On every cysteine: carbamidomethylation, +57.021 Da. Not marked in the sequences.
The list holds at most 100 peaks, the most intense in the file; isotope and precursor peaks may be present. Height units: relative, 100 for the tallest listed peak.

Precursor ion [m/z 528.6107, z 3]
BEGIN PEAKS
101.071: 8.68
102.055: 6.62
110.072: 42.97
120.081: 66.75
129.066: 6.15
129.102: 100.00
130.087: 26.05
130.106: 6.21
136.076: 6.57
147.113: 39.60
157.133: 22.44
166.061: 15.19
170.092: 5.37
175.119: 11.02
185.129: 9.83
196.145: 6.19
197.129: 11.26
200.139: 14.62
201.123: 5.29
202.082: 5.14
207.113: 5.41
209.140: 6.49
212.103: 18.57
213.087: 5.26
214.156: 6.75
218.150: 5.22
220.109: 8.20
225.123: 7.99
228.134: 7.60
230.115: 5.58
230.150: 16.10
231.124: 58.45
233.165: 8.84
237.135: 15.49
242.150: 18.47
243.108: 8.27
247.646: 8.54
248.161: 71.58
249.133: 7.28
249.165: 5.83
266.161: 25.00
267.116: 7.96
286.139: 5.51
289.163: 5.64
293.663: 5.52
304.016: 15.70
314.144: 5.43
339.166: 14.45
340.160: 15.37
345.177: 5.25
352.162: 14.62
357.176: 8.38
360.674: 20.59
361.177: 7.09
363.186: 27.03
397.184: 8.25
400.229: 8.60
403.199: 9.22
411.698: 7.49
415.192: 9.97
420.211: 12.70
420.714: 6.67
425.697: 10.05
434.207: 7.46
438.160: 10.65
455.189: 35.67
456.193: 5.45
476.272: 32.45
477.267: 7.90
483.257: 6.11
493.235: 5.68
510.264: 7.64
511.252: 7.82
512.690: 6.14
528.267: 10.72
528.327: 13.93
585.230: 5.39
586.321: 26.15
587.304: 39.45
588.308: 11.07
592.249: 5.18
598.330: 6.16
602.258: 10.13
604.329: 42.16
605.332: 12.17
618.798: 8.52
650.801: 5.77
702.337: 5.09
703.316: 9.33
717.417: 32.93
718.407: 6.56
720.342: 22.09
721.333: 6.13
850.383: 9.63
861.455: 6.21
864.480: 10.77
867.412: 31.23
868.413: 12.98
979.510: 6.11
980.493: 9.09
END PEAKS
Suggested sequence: KHPNQDFIQIDTK
Confidence: 99%
Mods: none | Elemental formula: C70H110N20O22 | Theoretical neutral mass: 1582.8104 Da | Explained intensity: 65% | Source protein: ATP-dependent Clp protease ATP-binding subunit ClpX (clpX, A0AAI8ML48) | Position in protein: 239-251 | Species: Helicobacter cinaedi | Measured neutral mass: 1582.810 Da
Fragment ions: [(147.113, "y1"), (248.161, "y2"), (363.186, "y3"), (476.272, "y4"), (604.329, "y5"), (717.417, "y6"), (864.480, "y7"), (979.510, "y8"), (266.161, "b2"), (720.342, "b6"), (360.674, "b6++"), (867.412, "b7"), (434.207, "b7++"), (980.493, "b8"), (129.102, "y1-H2O"), (130.087, "y1-NH3"), (230.150, "y2-H2O"), (345.177, "y3-H2O"), (586.321, "y5-H2O"), (293.663, "y5-H2O++"), (249.133, "b2-NH3"), (587.304, "b5-H2O"), (702.337, "b6-H2O"), (703.316, "b6-NH3"), (352.162, "b6-NH3++"), (850.383, "b7-NH3"), (425.697, "b7-NH3++"), (212.103, "internal PN"), (214.156, "internal IQ-CO"), (242.150, "internal IQ"), (243.108, "internal NQ"), (340.160, "internal PNQ"), (357.176, "internal QID"), (455.189, "internal PNQD"), (602.258, "internal PNQDF"), (101.071, "imm(Q)"), (110.072, "imm(H)"), (120.081, "imm(F)"), (130.106, "y1-H2O 13C"), (249.165, "y2 13C"), (361.177, "b6++ 13C"), (456.193, "internal PNQD 13C"), (588.308, "b5-H2O 13C"), (605.332, "y5 13C"), (868.413, "b7 13C")]

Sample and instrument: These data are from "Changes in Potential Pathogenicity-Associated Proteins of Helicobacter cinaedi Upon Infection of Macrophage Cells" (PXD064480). Derived from Helicobacter cinaedi CCUG 18818 = ATCC BAA-847. Sample details: strain: ATCC BAA-847. The digestion used trypsin. Tandem mass spectra were obtained on Q Exactive HF.